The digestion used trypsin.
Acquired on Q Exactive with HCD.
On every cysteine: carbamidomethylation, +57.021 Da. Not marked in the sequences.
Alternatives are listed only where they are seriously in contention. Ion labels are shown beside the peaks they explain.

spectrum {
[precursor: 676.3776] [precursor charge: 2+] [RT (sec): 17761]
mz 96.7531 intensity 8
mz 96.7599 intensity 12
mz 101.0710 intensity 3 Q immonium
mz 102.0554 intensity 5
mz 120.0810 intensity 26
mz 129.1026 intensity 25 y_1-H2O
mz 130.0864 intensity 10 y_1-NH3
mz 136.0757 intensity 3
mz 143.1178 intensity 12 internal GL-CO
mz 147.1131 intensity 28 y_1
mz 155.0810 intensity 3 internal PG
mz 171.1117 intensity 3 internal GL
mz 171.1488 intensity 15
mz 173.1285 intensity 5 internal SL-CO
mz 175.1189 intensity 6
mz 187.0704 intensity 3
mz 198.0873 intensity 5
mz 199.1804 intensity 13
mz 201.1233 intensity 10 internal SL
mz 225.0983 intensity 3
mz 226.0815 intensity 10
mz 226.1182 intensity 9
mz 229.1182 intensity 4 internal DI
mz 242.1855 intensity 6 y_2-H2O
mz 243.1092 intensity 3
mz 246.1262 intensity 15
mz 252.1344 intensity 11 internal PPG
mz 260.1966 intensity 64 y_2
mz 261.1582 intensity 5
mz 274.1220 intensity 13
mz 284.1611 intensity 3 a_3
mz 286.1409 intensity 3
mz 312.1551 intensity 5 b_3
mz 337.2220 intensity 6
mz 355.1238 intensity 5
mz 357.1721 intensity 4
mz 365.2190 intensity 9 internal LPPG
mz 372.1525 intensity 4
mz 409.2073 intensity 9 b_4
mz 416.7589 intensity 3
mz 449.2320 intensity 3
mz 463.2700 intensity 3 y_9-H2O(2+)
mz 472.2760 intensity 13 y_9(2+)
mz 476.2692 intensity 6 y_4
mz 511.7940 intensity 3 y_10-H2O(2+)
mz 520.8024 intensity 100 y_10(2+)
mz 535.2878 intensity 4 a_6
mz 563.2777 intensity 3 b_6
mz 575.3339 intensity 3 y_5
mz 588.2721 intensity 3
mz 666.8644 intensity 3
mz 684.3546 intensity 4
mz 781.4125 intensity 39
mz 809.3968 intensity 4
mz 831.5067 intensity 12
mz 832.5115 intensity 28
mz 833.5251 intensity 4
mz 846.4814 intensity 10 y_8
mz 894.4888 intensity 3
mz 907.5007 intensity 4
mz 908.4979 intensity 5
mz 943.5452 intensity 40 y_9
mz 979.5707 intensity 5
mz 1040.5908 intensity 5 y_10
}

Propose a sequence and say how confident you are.
1. (-17.03)-QSLPPGLTVTDIK | 0.99

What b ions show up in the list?
b3, b4 and b6.

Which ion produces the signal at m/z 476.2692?
At m/z 476.2692: y_4, corresponding to the last 4 residues (TDIK), charge 1+.